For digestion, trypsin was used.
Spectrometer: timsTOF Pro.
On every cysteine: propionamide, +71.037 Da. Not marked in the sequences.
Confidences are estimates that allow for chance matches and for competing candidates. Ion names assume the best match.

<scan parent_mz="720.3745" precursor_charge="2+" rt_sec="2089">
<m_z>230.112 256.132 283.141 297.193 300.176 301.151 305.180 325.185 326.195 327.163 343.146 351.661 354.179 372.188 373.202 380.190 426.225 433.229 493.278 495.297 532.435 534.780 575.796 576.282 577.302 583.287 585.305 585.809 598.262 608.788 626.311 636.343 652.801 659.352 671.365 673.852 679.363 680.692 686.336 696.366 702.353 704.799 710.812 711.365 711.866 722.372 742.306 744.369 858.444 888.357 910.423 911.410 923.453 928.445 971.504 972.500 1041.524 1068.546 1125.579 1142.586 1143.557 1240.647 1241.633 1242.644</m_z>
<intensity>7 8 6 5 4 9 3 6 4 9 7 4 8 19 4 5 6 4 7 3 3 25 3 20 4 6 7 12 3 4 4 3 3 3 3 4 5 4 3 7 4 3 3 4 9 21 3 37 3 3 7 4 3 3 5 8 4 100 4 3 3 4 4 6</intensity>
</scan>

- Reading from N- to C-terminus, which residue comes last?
  K, lysine.

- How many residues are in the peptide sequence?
  Number of residues: 16.

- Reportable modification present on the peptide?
  Nope.

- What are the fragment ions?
  305.180 is y(3) | 576.282 is y(5) | 744.369 is y(7) | 971.504 is y(10) | 1068.546 is y(11) | 534.780 is y(11)++ | 585.305 is y(12)++ | 1240.647 is y(13) | 372.188 is b(5) | 583.287 is b(8) | 696.366 is b(9) | 354.179 is b(5)-H2O | 711.365 is precursor-H2O++ | 711.866 is precursor-NH3++ | 325.185 is internal PGGL | 343.146 is internal APC | 493.278 is internal PGGLPA | 598.262 is internal PAPCAS

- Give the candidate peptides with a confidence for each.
  GAAATPGGLPAPCASK, 0.99

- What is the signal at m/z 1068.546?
  The peak at m/z 1068.546 comes from y(11), that is, the last 11 residues (PGGLPAPCASK), charge 1+.